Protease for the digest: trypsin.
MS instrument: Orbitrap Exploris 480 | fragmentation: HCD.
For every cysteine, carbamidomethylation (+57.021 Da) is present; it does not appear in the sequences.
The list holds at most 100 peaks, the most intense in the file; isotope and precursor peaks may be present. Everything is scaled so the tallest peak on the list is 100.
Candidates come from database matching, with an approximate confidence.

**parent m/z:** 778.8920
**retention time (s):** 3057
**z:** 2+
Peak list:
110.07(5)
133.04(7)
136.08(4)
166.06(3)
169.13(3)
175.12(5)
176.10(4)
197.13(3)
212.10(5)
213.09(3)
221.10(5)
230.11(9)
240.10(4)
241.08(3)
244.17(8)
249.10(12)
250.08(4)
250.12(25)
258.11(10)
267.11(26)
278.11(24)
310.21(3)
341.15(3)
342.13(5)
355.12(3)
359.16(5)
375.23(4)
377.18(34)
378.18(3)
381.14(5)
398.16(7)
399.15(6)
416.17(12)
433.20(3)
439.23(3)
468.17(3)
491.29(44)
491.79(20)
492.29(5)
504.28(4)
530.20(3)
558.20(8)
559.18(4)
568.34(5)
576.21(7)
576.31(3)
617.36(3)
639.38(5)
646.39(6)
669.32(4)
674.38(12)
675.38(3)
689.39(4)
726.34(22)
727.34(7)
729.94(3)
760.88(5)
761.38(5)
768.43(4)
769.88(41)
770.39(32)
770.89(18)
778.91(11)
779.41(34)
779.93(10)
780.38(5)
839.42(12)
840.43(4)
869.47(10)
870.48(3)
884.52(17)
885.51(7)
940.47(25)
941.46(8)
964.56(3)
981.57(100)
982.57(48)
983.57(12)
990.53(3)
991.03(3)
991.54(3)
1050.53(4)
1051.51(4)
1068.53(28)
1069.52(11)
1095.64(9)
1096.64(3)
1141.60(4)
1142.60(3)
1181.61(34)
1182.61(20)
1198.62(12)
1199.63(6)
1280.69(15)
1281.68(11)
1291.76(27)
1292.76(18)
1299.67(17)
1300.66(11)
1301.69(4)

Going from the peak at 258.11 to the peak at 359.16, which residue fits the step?
The match is threonine (T): gap 101.05, residue mass 101.05.

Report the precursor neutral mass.
With 1.00728 as the proton mass, (m/z − 1.00728) × 2 = 1555.769 Da.

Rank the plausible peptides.
QETGCPPLGLESLR
Match probability: 90%
Alternative assignments: none found

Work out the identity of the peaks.
133.04 [C(cam) immonium], 175.12 [y1], 230.11 [a2], 240.10 [b2-H2O], 241.08 [b2-NH3], 258.11 [b2], 341.15 [b3-H2O], 342.13 [b3-NH3], 359.16 [b3], 375.23 [y3], 398.16 [b4-H2O], 399.15 [b4-NH3], 416.17 [b4], 491.29 [y9++], 491.79 [y9++ isotope], 492.29 [y9++ 2nd isotope], 504.28 [y4], 558.20 [b5-H2O], 559.18 [b5-NH3], 576.21 [b5], 617.36 [y5], 674.38 [y6], 675.38 [y6 isotope], 769.88 [precursor-H2O++], 770.39 [precursor-H2O++ isotope], 770.89 [precursor-H2O++ 2nd isotope], 884.52 [y8], 981.57 [y9], 982.57 [y9 isotope], 983.57 [y9 2nd isotope], 1141.60 [y10], 1142.60 [y10 isotope], 1198.62 [y11], 1199.63 [y11 isotope], 1299.67 [y12]

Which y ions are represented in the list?
y1, y3, y4, y5, y6, y8, y9, y10, y11 and y12.

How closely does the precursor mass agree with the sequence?
Calculated m/z: 778.8905; error: +1.9 ppm.